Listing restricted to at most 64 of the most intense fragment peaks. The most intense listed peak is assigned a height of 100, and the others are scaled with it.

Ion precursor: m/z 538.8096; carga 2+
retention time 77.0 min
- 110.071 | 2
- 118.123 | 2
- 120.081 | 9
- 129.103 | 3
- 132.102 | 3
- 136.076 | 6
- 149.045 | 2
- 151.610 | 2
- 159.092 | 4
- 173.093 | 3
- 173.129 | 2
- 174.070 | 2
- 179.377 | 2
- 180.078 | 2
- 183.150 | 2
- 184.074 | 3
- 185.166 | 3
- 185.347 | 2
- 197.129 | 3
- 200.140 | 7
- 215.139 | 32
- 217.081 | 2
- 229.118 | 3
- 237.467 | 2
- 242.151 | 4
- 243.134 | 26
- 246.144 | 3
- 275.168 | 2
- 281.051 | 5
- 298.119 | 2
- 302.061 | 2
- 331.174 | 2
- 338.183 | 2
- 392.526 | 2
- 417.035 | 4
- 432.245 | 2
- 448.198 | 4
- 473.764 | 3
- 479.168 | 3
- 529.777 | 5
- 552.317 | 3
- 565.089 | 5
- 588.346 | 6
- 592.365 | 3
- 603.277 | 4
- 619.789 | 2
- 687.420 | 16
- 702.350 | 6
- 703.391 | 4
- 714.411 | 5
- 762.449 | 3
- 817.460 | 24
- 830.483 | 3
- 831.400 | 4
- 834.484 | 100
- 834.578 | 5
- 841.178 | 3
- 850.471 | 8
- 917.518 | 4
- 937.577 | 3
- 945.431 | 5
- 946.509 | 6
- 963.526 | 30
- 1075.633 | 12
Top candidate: IEFVRATQL
How sure: 99%
Modifications: none
Calculated monoisotopic mass: 1075.6026 Da
Share of listed intensity explained: 60%
Cleavages seen: 7 of 8
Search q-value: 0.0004
Protein: Pre-mRNA-splicing factor ATP-dependent RNA helicase DHX16 (DHX16, O60231)
Residues: 363-371
Taxon: Homo sapiens
Precursor neutral mass: 1075.605 Da
Order not fixed by the main ion series: A6-T7
Peak annotations: 120.081 immonium F; 132.102 y1; 173.093 int(AT); 215.139 a2; 242.151 y2-H2O; 243.134 b2; 432.245 y4; 588.346 y5; 687.420 y6; 817.460 b7; 834.484 y7; 946.509 y8-NH3; 963.526 y8

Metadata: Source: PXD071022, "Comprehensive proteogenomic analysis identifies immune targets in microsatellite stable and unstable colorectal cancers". organism=Homo sapiens. Experimental condition: material: primary tumor tissue (colon); clinical group: colorectal adenocarcinoma; extract: HLA class I peptides (W6/32 immunoprecipitation). The experiment did not involve protease digestion of the sample. Analysis was carried out on Orbitrap Ascend.